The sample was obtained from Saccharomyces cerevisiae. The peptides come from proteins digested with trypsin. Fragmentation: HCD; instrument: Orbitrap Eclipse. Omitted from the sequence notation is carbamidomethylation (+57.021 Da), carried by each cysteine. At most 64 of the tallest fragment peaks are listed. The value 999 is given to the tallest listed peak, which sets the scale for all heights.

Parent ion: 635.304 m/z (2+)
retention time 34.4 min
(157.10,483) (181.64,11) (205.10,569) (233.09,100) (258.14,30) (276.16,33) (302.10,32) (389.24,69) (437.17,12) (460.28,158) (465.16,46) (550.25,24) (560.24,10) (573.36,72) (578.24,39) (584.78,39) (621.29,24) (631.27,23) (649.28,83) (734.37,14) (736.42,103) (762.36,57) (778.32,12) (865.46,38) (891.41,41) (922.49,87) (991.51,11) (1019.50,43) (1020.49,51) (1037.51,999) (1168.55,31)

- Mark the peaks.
  y2 276.16, y3 389.24, y4 460.28, y5 573.36, y6 736.42, y7 865.46, y8 922.49, y9 1037.51, y10 1168.55, y10(2+) 584.78, b2 233.09, y2-18 258.14, y9-18 1019.50, y9-17 1020.49, a2 205.10, internal-N(deam)GE 302.10, internal-N(deam)GEY 465.16

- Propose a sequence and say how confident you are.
  1. TMN(deam)GEYIALEK (confidence 99%)